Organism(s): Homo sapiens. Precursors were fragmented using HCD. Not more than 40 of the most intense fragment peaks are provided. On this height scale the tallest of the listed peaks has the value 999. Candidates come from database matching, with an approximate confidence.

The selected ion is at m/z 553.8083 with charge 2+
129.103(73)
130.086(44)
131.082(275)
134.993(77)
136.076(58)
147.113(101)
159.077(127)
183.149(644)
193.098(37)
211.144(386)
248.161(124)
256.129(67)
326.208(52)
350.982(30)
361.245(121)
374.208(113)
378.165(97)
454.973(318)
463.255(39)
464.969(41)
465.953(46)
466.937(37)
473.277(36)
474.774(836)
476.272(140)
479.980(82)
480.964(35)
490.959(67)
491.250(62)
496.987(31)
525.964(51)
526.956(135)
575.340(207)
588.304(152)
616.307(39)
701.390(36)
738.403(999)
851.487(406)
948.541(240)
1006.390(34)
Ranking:
  SAPLYVDITK - near certain
Modifications: none
Elemental formula: C51H83N11O16
Calculated mass: 1105.6019 Da
Precursor mass error: +0.1 ppm
Intensity explained: 82%
Bonds covered: 8 of 9
From protein: DNA-directed RNA polymerase II subunit RPB2 (POLR2B, P30876)
Measured neutral mass: 1105.602 Da
Order not shown by the fragments: S1-A2
Labelled peaks: {"147.113": "y1", "248.161": "y2", "361.245": "y3", "476.272": "y4", "575.340": "y5", "738.403": "y6", "851.487": "y7", "948.541": "y8", "474.774": "y8++", "159.077": "b2", "256.129": "b3", "129.103": "y1-H2O", "130.086": "y1-NH3", "131.082": "a2", "183.149": "PL-CO internal", "211.144": "PL internal", "374.208": "PLY internal", "378.165": "YVD internal", "473.277": "PLYV internal", "491.250": "LYVD internal", "588.304": "PLYVD internal", "701.390": "PLYVDI internal", "136.076": "immonium Y"}